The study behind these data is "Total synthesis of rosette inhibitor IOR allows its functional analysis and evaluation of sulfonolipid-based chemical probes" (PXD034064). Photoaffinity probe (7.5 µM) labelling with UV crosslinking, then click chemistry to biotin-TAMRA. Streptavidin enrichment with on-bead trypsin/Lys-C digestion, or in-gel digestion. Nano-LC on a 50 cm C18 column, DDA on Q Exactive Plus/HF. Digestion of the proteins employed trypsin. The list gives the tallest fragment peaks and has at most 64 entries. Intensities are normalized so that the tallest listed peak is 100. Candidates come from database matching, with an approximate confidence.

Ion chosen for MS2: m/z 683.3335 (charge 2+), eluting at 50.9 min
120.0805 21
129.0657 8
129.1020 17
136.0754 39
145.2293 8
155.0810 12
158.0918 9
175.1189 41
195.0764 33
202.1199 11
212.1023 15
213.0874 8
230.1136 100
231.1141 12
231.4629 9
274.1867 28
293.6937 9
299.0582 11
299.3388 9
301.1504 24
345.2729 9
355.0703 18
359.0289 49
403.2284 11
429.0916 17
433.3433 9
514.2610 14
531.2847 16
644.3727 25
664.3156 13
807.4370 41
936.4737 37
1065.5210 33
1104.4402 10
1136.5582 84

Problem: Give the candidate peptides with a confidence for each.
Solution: TQAEEYLQEVR
Match confidence: confident
Runners-up: none

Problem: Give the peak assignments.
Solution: y1 (175.1189), y2 (274.1867), y3 (403.2284), y4 (531.2847), y5 (644.3727), y6 (807.4370), y7 (936.4737), y8 (1065.5210), y9 (1136.5582), b2 (230.1136), b3 (301.1504), y1-NH3 (158.0918), y4-NH3 (514.2610), b2-H2O (212.1023), b2-NH3 (213.0874), a2 (202.1199), Imm-Y (136.0754)

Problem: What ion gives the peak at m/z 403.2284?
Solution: The peak at m/z 403.2284 comes from y3, that is, the last 3 residues (EVR), charge 1+.

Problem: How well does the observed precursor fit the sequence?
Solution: The deviation from the calculated m/z of 683.3359 is -3.5 ppm.